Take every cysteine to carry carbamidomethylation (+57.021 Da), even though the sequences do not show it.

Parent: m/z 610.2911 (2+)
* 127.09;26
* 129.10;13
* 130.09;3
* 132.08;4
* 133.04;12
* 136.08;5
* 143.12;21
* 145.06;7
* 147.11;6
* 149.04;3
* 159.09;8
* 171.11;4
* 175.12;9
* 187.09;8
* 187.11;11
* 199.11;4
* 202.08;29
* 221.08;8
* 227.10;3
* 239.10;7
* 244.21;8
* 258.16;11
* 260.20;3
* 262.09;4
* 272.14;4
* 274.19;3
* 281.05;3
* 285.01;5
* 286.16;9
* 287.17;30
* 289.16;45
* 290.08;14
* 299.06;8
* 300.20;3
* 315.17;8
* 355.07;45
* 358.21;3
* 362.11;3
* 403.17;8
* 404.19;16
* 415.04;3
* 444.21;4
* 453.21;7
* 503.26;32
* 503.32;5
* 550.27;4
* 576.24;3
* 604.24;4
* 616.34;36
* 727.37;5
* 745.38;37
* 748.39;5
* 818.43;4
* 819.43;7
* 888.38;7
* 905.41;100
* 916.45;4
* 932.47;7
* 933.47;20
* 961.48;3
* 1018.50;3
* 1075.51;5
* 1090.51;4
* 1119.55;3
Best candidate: SGGICEIVDNR
Certainty: high, 99%
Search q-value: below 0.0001
Protein's organism: Entamoeba histolytica
Neutral mass: 1218.568 Da
Fragment matches: C(cam) immonium = 133.04 | int(GI-CO) = 143.12 | b2 = 145.06 | int(GI) = 171.11 | y1 = 175.12 | b3 = 202.08 | int(CE-CO) = 262.09 | y2-NH3 = 272.14 | a4 = 287.17 | y2 = 289.16 | int(CE) = 290.08 | b4 = 315.17 | int(ICE) = 403.17 | y3 = 404.19 | y7-H2O²⁺ = 444.21 | y7²⁺ = 453.21 | y4 = 503.26 | a6 = 576.24 | b6 = 604.24 | y5 = 616.34 | y6-H2O = 727.37 | y6 = 745.38 | y7-NH3 = 888.38 | y7 = 905.41 | y8 = 1018.50 | y9 = 1075.51

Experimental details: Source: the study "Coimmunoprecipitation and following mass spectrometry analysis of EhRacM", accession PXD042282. Species: Entamoeba histolytica HM-1:IMSS. The digesting enzyme was trypsin. Measured on Orbitrap Fusion Lumos.